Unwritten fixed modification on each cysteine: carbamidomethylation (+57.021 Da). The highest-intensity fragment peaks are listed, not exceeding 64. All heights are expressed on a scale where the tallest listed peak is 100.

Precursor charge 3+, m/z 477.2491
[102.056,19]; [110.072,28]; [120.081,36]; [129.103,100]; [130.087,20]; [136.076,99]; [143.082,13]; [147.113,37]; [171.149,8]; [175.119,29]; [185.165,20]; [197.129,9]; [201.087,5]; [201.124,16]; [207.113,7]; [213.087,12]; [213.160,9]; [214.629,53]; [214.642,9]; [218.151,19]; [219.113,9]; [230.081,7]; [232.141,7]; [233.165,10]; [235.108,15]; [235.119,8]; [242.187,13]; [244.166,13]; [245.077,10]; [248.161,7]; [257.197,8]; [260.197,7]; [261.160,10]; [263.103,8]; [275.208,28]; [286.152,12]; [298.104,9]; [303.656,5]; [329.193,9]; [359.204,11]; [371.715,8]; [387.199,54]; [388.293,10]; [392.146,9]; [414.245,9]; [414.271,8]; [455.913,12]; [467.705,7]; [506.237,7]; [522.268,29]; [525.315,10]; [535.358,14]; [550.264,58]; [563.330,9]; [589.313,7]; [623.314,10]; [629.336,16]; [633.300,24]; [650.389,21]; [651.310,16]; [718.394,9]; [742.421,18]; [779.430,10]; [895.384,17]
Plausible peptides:
  RETYTEDFIKK	secure, 99%
Mods: none; Chemical formula: C64H100N16O21; Precursor error: +0.4 ppm; Explained intensity: 62%; Cleavages seen: 9 of 10; Precursor neutral mass: 1428.725 Da; Residues the ladder does not order: R1-E2
Peak annotations: 129.103 y1-H2O | 136.076 immonium Y | 550.264 b4 | 387.199 b3 | 147.113 y1 | 120.081 immonium F | 522.268 a4 | 275.208 y2 | 633.300 b5-H2O | 650.389 y5 | 130.087 y1-NH3 | 102.056 immonium E | 895.384 b7 | 651.310 b5 | 235.108 int(DF-CO) | 535.358 y4 | 242.187 int(IK) | 286.152 b2 | 359.204 a3 | 623.314 a5 | 779.430 y6 | 261.160 int(FI) | 388.293 y3 | 245.077 int(ED) | 233.165 int(FI-CO) | 392.146 int(EDF) | 263.103 int(DF) | 257.197 y2-H2O

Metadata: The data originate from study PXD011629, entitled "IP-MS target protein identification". Sample details: material: SDS-PAGE gel band of immunoprecipitate; treatment: immunoprecipitation with monoclonal antibody; extract: antibody pull-down, in-gel digest. Digestion enzyme: trypsin. These are HCD spectra.